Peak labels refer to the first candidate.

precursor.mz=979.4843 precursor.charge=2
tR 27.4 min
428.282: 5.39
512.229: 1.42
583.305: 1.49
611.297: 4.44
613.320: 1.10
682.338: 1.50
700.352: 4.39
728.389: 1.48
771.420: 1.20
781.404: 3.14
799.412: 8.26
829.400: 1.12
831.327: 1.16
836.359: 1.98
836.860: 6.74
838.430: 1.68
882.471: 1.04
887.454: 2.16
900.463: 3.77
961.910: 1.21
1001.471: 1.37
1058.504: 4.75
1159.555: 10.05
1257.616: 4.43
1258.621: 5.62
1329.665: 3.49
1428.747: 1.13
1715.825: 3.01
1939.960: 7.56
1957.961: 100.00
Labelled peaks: 428.28 y4; 728.39 y7; 1001.47 y10; 1058.50 y11; 1159.56 y12; 1258.62 y13; 1329.67 y14; 1428.75 y15; 1715.83 y18; 700.35 b7; 799.41 b8; 900.46 b9; 512.23 b5-H2O; 611.30 b6-H2O; 682.34 b7-H2O; 781.40 b8-H2O; 882.47 b9-H2O; 771.42 a8; 1957.96 prec
Best candidate: ELGETVAVTGDGTNDAPALK
P(correct): 0.90
Elemental formula: C82H136N22O33
Monoisotopic mass: 1956.9640 Da
Error: -5.1 ppm
Intensity explained: 84%
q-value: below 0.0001
Protein: Calcium-transporting ATPase (PDIGIT_LOCUS1815, A0A9W4XQC6)
Protein positions: 934-953
Organism: Periconia digitata

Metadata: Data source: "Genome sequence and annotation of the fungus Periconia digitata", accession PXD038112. Source organism: Periconia digitata. Conditions of this sample: strain: Y3 (CNCM I-4278); material: mycelium. The digestion used trypsin. Spectrometer: timsTOF Pro.